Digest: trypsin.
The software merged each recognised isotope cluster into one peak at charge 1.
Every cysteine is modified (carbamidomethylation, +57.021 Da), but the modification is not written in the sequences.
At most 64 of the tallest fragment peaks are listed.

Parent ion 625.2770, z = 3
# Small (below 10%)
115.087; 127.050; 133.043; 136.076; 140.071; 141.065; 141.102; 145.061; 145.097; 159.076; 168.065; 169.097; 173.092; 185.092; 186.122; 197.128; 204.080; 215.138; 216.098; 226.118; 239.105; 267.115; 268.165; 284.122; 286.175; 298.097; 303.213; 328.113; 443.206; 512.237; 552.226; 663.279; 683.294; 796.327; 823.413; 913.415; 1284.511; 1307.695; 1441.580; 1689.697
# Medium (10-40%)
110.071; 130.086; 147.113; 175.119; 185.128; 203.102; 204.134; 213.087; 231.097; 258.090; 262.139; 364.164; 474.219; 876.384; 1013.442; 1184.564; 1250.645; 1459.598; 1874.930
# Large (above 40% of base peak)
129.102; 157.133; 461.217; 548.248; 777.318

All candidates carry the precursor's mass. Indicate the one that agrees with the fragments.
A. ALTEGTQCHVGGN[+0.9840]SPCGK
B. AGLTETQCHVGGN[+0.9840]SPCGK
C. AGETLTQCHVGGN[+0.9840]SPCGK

Best fit: A

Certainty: high, 99%
What each peak is: immonium H (110.071); y1-H2O (129.102); y1-NH3 (130.086); immonium C(cam) (133.043); int. GT-H2O (141.065); y1 (147.113); a2 (157.133); int. GT (159.076); int. SP (185.092); b2 (185.128); y2-H2O (186.122); int. LT-H2O (197.128); int. TE-CO (203.102); y2 (204.134); int. TE-H2O (213.087); int. LT (215.138); int. TE (231.097); int. PC (258.090); b3-H2O (268.165); b3 (286.175); int. CH (298.097); y3 (364.164); y4-H2O (443.206); y4 (461.217); y5 (548.248); y6 (663.279); y8 (777.318); y9 (876.384); y10 (1013.442); y12-NH3 (1284.511); y14-H2O (1441.580); y14 (1459.598); y16 (1689.697)